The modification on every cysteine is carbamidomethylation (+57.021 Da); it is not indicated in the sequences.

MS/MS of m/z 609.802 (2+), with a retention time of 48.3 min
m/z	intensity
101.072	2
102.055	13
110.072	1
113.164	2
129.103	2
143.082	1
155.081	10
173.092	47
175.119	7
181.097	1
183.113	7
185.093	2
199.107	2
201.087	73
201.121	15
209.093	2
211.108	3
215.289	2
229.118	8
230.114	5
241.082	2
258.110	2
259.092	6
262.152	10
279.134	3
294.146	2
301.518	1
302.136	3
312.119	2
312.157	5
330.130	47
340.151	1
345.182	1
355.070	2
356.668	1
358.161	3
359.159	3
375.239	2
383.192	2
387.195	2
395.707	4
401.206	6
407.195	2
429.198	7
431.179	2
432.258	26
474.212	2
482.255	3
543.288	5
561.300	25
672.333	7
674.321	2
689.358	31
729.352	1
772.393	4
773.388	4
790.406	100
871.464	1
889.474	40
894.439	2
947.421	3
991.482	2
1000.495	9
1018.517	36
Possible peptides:
- AEEVTQEGLSR | confident
PTMs: none
Formula: C49H83N15O21
Cleavages seen: 9 of 10
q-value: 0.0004
Protein's organism: Gallus gallus
Precursor neutral mass: 1217.589 Da
Peak annotations: y1 +R = 175.119 | y2 +S = 262.152 | y3 +L = 375.239 | y4 +G = 432.258 | y5 +E = 561.300 | y6 +Q = 689.358 | y6 2+ = 345.182 | y7 +T = 790.406 | y7 2+ = 395.707 | y8 +V = 889.474 | y9 +E = 1018.517 | b2 +AE = 201.087 | b3 +E = 330.130 | b4 +V = 429.198 | y5-H2O = 543.288 | y6-NH3 = 672.333 | y7-H2O = 772.393 | y7-NH3 2+ = 387.195 | y8-H2O = 871.464 | b3-H2O = 312.119 | a2 = 173.092 | a3 = 302.136 | a4 = 401.206 | int EV-H2O = 211.108 | int EV = 229.118 | int TQ = 230.114 | int EE-H2O = 241.082 | int QE = 258.110 | int EE = 259.092 | int EEV-H2O = 340.151 | int EEV = 358.161 | int TQE = 359.159 | imm Q = 101.072 | imm E = 102.055

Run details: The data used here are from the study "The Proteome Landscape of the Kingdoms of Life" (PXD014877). Recorded for this sample: organism: Gallus gallus; fraction: high-pH fraction 7. Peptides were produced with trypsin as the protease. Measured on Q Exactive (HCD).